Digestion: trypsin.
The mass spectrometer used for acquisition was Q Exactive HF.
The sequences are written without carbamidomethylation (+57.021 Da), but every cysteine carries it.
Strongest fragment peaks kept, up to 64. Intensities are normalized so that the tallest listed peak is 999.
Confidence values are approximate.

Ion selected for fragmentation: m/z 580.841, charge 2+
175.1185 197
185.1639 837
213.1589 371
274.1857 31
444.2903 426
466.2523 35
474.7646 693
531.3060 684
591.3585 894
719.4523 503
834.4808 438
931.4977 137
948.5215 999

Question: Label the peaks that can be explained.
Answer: y1 +R = 175.1185 | y2 +V = 274.1857 | y4 +GI = 444.2903 | y5 +F = 591.3585 | y6 +K = 719.4523 | y7 +D = 834.4808 | y8 +N = 948.5215 | y8++ = 474.7646 | y9++ +L = 531.3060 | b2 +VL = 213.1589 | y8-NH3 = 931.4977 | y8-NH3++ = 466.2523 | a2 = 185.1639

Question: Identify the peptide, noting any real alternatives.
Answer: VLNDKFGIVR
Confidence: very strong

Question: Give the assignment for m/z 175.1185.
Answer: m/z 175.1185 = y1; the last residue (R), charge 1+.